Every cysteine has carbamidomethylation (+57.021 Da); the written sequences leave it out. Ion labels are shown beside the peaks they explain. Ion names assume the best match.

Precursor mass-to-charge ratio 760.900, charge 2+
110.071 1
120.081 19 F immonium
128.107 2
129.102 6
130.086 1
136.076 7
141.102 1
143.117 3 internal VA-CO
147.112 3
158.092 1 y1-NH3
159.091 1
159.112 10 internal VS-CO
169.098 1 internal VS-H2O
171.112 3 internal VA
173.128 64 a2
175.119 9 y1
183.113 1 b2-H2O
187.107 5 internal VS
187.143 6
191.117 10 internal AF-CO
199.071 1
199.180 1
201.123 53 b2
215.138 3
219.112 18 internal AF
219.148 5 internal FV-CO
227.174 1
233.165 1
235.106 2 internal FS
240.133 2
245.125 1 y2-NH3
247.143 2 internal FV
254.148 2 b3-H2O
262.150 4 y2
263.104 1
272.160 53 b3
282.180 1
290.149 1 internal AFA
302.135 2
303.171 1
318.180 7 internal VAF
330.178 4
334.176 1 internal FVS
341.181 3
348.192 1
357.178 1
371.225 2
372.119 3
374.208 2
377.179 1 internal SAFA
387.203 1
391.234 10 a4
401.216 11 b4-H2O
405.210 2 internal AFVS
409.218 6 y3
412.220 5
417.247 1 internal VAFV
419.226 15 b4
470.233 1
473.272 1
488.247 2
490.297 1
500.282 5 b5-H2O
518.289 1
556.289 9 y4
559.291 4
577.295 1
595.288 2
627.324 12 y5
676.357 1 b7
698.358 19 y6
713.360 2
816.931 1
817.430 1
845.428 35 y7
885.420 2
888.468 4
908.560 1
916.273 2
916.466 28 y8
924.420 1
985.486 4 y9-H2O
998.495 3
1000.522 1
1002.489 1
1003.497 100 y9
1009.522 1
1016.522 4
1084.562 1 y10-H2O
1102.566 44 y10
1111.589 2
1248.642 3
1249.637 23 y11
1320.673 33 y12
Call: TVAFVSAFAAFFSR
Confidence: 99%
Molecular formula: C74H105N17O18
Monoisotopic mass: 1519.7823 Da
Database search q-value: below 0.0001
Protein's organism: Nasonia vitripennis
Neutral mass: 1519.785 Da
Residues the ladder does not order: T1-V2

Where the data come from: Sampled organism(s): Nasonia vitripennis. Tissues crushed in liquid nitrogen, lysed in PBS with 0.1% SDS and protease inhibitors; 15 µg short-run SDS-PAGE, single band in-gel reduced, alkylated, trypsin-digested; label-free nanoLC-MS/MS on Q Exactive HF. Enzymatic digestion was performed using trypsin. Mass spectrometer: Q Exactive HF.